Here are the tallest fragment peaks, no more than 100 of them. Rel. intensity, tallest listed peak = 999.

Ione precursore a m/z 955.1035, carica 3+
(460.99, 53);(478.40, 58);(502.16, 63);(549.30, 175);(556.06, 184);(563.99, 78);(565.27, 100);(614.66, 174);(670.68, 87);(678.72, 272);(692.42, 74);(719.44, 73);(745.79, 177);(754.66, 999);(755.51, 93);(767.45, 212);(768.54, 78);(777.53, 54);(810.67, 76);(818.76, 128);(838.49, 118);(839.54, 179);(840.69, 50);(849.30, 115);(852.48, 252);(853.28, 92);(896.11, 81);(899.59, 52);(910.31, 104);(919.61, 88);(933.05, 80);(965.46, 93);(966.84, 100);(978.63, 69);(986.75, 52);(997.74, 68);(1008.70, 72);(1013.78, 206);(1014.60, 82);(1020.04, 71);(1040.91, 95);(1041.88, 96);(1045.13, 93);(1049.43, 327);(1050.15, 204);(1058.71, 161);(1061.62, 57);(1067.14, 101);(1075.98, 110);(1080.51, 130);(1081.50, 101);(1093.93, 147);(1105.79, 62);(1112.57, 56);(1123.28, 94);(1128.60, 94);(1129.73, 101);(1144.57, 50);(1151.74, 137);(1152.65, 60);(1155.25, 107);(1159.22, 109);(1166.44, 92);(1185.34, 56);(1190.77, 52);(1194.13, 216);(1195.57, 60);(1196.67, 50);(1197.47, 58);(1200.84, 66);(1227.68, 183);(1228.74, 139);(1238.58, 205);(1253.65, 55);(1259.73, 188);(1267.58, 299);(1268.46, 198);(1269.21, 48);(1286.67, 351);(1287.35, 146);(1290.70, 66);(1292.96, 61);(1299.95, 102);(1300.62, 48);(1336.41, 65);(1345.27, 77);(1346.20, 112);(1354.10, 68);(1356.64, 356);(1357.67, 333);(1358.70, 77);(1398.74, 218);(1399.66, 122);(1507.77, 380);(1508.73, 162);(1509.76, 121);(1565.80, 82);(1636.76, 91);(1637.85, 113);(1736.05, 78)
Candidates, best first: none found

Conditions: Derived from Homo sapiens. Plasma immunodepleted of 14 abundant proteins (MARS-14), acetone precipitated, S-Trap trypsin digestion; nanoLC (125 min gradient, C18) on Orbitrap Elite, label-free quantification with MaxQuant. The proteins were cleaved with trypsin. Fragment spectra were generated by CID and measured on LTQ Orbitrap Elite. Fragment m/z values are accurate only to about 0.5.